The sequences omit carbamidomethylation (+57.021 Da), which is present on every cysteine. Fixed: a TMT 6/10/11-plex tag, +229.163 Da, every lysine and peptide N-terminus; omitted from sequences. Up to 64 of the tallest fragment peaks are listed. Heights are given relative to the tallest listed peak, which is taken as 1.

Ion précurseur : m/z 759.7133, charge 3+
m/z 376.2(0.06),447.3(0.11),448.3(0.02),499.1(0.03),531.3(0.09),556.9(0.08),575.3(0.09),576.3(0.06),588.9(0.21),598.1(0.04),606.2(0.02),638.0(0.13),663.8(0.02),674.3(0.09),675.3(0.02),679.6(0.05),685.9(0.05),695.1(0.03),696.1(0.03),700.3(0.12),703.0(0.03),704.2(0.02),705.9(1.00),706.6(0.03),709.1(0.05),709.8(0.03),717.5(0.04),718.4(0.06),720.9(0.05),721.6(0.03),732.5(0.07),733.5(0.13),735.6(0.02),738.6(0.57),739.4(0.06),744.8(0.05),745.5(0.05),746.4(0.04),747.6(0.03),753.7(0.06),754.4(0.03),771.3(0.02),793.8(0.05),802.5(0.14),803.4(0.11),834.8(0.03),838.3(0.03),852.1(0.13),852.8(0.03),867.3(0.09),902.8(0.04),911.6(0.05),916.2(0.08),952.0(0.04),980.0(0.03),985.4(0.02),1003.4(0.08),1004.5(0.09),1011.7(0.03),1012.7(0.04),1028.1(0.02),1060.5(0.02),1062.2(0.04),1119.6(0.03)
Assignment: KM[Oxidation]EES[Phospho]DEEAVQAK 0.99
Molecular formula: C84[13C]12H161N19[15N]3O36PS
Calculated monoisotopic mass: 2276.1216 Da
Error: -1.5 ppm
Intensity explained: 28%
Protein match: Lysine-specific demethylase 2A (KDM2A, Q9Y2K7)
Observed mass: 2276.118 Da
Residues whose order the peaks leave open: K1-D6
Fragment assignments:
376.2 y1
447.3 y2
448.3 y2 M+1
531.3 b5-H3PO4++
575.3 y3
588.9 b6-H3PO4++
638.0 b6++
674.3 y4
675.3 y4 M+1
745.5 y5
802.5 b9++
852.1 b10++
867.3 b11-H3PO4++
916.2 b11++
1003.4 y7

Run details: Organism of origin: Homo sapiens. Measured on Orbitrap Fusion. Fragment m/z values are accurate only to about 0.5.